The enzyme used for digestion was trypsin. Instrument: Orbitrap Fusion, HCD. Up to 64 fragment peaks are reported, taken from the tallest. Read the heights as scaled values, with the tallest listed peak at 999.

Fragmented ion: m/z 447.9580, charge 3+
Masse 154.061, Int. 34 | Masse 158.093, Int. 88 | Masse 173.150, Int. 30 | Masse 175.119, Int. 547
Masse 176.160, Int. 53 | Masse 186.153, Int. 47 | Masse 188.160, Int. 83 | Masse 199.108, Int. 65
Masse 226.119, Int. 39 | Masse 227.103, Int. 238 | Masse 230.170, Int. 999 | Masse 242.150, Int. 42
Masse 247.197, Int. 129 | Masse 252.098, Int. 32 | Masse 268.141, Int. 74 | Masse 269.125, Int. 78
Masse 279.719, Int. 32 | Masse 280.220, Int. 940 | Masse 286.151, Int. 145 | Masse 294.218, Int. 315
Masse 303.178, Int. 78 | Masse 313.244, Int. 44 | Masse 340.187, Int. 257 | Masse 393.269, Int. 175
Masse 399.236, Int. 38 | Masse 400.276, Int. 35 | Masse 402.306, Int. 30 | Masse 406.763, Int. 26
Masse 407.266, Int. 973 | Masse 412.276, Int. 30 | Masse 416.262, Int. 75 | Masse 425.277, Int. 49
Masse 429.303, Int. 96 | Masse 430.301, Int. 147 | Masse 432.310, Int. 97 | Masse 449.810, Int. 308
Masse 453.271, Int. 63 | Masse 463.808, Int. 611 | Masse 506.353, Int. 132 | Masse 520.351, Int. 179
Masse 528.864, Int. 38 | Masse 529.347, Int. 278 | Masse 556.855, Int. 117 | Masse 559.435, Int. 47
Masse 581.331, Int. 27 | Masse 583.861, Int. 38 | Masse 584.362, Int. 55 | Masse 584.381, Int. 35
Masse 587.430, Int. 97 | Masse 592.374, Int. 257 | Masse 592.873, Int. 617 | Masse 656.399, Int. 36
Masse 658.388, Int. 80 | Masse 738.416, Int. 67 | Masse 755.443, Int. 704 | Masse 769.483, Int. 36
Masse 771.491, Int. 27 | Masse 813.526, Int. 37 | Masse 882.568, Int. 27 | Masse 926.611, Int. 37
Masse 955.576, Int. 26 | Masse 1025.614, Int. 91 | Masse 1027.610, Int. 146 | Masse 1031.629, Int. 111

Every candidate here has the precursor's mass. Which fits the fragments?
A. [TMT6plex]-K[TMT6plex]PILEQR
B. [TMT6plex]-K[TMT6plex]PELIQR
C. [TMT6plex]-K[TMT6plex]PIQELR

Option B: [TMT6plex]-K[TMT6plex]PELIQR. Series b and y, matched ions: 8 for A, 14 for B and 6 for C.

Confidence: near certain
Fragment annotation: {"y1-17": 158.093, "y1": 175.119, "internal PE-28": 199.108, "internal PE": 227.103, "tag ion": 230.170, "internal IQ": 242.150, "y2-17": 286.151, "b1(2+)": 294.218, "y2": 303.178, "internal PEL": 340.187, "y3-17": 399.236, "b3(2+)": 407.266, "y3": 416.262, "internal PELI": 453.271, "b4(2+)": 463.808, "b5(2+)": 520.351, "y4": 529.347, "a1": 559.435, "internal PELIQ": 581.331, "b6(2+)": 584.381, "b1": 587.430, "y5": 658.388, "y6-17": 738.416, "y6": 755.443, "b3": 813.526, "b4": 926.611}